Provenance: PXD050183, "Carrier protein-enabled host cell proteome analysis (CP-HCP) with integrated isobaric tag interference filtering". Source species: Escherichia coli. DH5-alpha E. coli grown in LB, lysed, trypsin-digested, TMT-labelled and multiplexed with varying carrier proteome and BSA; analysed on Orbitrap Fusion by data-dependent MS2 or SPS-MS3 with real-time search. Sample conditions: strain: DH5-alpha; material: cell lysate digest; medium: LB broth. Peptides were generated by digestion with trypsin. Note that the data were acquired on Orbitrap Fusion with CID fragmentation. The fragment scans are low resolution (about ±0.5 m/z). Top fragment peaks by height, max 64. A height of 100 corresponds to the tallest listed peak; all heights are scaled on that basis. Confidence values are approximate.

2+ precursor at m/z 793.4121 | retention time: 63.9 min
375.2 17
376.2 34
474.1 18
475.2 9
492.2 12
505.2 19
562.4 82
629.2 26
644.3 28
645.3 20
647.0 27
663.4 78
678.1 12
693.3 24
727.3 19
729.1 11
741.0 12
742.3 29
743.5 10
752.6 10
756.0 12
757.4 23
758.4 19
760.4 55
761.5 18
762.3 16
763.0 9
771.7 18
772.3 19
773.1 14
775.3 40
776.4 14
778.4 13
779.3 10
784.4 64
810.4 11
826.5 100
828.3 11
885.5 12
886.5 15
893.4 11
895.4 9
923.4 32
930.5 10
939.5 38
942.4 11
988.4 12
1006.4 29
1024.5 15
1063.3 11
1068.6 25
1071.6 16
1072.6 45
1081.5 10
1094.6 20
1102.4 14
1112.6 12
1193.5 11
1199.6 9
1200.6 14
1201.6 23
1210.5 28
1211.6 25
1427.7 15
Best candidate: ISWMEIYTGEK[+229.1629], almost certain, 99%
Mods: a TMT 6/10/11-plex tag on K11; Calculated monoisotopic mass: 1584.8061 Da; Intensity explained: 52%; Backbone bonds with an ion: 9 of 10; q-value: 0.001; Protein match: Isocitrate dehydrogenase [NADP] (icd, P08200); Taxon: Escherichia coli; Order not shown by the fragments: I1-S2
Annotated peaks: 376.2 is y1, 505.2 is y2, 562.4 is y3, 663.4 is y4, 826.5 is y5, 939.5 is y6, 1068.6 is y7, 1199.6 is y8, 693.3 is y9++, 760.4 is b6, 923.4 is b7, 1024.5 is b8, 1081.5 is b9, 1210.5 is b10, 629.2 is b5-H2O, 742.3 is b6-H2O, 1006.4 is b8-H2O, 784.4 is p-H2O++, 761.5 is b6 13C, 1211.6 is b10 13C